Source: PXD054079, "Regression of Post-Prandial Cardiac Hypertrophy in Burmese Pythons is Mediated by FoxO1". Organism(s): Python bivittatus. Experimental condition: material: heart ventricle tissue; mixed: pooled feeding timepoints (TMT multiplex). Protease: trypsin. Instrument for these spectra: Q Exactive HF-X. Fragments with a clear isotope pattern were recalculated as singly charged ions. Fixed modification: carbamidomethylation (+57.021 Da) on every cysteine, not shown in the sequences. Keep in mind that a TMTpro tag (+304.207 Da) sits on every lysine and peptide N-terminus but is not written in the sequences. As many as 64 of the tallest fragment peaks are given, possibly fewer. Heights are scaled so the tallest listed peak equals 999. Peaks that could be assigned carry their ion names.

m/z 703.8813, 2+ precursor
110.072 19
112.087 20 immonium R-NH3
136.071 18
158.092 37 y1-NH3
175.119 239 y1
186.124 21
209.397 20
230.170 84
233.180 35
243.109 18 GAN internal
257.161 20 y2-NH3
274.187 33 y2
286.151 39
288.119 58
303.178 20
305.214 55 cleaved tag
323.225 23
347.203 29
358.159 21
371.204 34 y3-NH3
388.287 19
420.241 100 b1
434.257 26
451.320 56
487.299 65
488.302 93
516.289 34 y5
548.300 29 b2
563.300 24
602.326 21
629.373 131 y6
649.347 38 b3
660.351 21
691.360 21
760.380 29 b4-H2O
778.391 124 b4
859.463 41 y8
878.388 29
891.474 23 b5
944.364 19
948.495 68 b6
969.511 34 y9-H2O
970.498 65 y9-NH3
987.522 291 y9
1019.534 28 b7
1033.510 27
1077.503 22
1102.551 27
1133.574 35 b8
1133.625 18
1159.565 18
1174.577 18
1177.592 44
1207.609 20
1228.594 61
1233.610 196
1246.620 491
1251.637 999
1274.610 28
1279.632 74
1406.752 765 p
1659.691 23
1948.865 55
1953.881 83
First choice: DQTELGANVR [0.99]
Elemental formula: C52[13C]7H100N16[15N]2O21; Precursor error: -0.4 ppm; Intensity explained: 43%; Cleavages seen: 9 of 9; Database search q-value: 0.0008; Source protein: Utrophin isoform X1 (UTRN, A0A9F3QUL7); Protein's organism: Python bivittatus; Precursor neutral mass: 1405.748 Da; Residues the ladder does not order: none